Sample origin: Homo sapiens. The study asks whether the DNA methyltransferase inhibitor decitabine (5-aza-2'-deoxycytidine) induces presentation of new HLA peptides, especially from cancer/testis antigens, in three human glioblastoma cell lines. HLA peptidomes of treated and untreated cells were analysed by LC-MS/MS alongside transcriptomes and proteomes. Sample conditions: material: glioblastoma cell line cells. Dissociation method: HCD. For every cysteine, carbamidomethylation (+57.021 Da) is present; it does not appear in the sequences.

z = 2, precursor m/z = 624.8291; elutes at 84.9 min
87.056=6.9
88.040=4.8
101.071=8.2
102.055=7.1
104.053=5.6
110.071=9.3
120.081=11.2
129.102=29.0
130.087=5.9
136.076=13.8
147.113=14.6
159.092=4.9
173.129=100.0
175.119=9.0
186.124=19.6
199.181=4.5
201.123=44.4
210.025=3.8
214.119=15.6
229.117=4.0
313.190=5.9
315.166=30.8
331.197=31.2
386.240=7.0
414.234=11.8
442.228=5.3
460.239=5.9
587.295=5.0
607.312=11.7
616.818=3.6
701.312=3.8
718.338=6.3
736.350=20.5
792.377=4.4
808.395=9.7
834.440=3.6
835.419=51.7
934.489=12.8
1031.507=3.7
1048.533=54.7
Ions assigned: y1 147.113, y3 331.197, y4 460.239, y5 607.312, y6 736.350, y7 835.419, y8 934.489, y9 1048.533, b2 201.123, b3 315.166, b4 414.234, y1-H2O 129.102, y1-NH3 130.087, y3-H2O 313.190, y4-H2O 442.228, y6-H2O 718.338, y9-NH3 1031.507, a2 173.129, a4 386.240, internal VN-CO 186.124, internal VN 214.119, internal VQ(deam) 229.117, Imm-N 87.056, Imm-E 102.055, Imm-F 120.081
Best match: TVNVVQ(deam)FEPSK
Confidence: near certain
Mods: deamidation on Q6 | Explained intensity: 85% | Bonds covered: 8 of 10